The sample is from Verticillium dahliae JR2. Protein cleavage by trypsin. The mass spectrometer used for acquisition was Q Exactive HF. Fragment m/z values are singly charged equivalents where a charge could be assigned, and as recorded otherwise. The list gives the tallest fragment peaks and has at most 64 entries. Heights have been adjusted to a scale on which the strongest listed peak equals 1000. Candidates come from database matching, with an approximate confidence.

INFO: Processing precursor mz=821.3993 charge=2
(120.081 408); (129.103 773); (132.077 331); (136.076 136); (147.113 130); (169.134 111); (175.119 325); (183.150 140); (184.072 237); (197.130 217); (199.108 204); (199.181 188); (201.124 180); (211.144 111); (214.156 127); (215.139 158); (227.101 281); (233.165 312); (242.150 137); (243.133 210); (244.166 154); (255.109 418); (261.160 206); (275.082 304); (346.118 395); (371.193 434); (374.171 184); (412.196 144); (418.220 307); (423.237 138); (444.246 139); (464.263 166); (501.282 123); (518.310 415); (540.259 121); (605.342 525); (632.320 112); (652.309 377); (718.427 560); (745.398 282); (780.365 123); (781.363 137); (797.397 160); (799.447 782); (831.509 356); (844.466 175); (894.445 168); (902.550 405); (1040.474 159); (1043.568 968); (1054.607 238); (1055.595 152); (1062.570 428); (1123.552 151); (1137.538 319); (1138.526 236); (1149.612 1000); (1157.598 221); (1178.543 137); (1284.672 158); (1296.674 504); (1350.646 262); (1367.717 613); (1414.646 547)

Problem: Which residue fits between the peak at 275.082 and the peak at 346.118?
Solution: It works out to 71.036, which fits alanine (A) (residue mass 71.037).

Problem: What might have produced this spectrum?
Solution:
  (+57.02)-GC(+57.02)AFSC(+57.02)AILSPVFR (confidence 0.85)

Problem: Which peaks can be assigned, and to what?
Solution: 120.081 imm. F, 175.119 y1, 275.082 b2, 346.118 b3, 501.282 y4-NH3, 518.310 y4, 605.342 y5, 718.427 y6, 831.509 y7, 902.550 y8, 1062.570 y9, 1149.612 y10, 1296.674 y11, 1367.717 y12

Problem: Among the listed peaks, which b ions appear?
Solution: b2 and b3.

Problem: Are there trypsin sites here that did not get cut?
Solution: No, none.